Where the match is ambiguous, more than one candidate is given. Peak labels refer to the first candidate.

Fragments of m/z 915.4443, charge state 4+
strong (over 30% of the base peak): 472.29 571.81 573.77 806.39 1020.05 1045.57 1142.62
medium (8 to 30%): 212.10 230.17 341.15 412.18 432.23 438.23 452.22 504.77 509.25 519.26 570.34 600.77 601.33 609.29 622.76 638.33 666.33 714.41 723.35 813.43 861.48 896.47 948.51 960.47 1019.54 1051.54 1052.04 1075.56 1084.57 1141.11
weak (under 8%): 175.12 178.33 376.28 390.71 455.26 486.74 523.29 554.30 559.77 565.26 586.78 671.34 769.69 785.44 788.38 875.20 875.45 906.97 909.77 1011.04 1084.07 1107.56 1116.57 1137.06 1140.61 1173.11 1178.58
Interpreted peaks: 175.12: y1 +R; 472.29: y4 +PLS; 601.33: y5 +E; 714.41: y6 +I; 861.48: y7 +F; 948.51: y8 +S; 1045.57: y9 +P; 523.29: y9 2+; 1142.62: y10 +P; 571.81: y10 2+; 1051.54: y16 2+; 432.23: b2 +(tmt)-SD; 519.26: b3 +S; 666.33: b4 +F; 723.35: b5 +G; 455.26: y4-NH3; 1019.54: y16-CH4SO 2+; 806.39: b6-H3PO4; 638.33: a4; 212.10: PN internal; 341.15: PNE internal; 412.18: PNEA internal; 570.34: PK(tmt)D internal; 671.34: PPSFIE internal; 813.43: PK(tmt)DNE internal; 960.47: PK(tmt)DNEM(ox) internal; 230.17: tag ion; 1020.05: y16-CH4SO 2+ iso1; 1052.04: y16 2+ iso1
Match: (tmt)-SDSFGT(ph)PNEAIEPK(tmt)DNEM(ox)PPSFIEPLSR - 99%
Molecular formula: C151[13C]8H247N36[15N]2O56PS
Calculated mass: 3657.7316 Da
Mass error: +4.5 ppm
Explained intensity: 65%
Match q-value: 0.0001

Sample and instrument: The sample was taken from Mus musculus. Sample details: strain: C57BL/6J; material: quadriceps muscle; extract: TiO2 phosphopeptide enrichment (acetyl-lysine flow-through); sex: male; mixed groups: young, aged, aged + Corylin, pooled reference. Protease: trypsin. Measured on Orbitrap Fusion Lumos.